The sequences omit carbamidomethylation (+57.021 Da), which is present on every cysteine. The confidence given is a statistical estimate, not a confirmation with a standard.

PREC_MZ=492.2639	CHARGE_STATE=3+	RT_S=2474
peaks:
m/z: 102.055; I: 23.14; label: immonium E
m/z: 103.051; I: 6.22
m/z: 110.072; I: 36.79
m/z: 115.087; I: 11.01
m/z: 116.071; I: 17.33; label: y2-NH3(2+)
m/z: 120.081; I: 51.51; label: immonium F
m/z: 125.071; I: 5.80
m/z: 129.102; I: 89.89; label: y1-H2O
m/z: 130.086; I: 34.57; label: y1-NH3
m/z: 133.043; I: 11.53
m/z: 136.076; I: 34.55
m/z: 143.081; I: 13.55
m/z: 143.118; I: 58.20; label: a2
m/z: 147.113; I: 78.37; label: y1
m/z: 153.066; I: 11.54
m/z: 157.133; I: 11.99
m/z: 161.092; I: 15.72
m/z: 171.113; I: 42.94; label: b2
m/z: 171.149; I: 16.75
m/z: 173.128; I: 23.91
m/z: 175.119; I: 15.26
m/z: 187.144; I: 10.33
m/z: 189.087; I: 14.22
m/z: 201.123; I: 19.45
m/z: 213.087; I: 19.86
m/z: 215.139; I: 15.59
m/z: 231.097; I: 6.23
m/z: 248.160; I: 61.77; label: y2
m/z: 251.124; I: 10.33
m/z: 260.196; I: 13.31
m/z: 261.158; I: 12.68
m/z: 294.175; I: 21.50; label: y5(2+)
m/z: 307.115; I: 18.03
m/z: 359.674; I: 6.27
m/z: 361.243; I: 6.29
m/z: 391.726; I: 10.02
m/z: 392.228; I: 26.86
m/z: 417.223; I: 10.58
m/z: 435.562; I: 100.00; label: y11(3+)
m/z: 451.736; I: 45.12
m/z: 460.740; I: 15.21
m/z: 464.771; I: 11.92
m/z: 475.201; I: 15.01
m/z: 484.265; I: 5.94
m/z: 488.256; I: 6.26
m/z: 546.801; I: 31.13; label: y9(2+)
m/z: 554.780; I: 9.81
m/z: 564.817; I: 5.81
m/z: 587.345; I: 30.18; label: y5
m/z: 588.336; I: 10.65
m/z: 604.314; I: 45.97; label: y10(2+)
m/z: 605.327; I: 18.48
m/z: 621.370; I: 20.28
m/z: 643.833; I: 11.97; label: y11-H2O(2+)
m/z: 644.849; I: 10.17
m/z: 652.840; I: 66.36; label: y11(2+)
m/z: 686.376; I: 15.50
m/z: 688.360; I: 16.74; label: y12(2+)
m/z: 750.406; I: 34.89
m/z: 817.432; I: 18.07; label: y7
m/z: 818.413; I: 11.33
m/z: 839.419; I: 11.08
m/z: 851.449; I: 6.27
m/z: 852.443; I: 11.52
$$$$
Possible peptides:
  VAPN[+0.9840]FKTEPIETK (prob. 99%)
Chemical formula: C67H107N15O22
Error: -1.1 ppm
Share of listed intensity explained: 54%
Bond coverage: 8 of 12
Organism: Homo sapiens
Residues whose order the peaks leave open: F5-K6, T7-E8, P9-E11

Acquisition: Organism: Homo sapiens. Sample details: strain: U2OS; treatment: hydroxyurea; time: 2 h; extract: His10-SUMO-2 conjugate purification (denaturing). Protease used: trypsin. How were the ions fragmented? By HCD.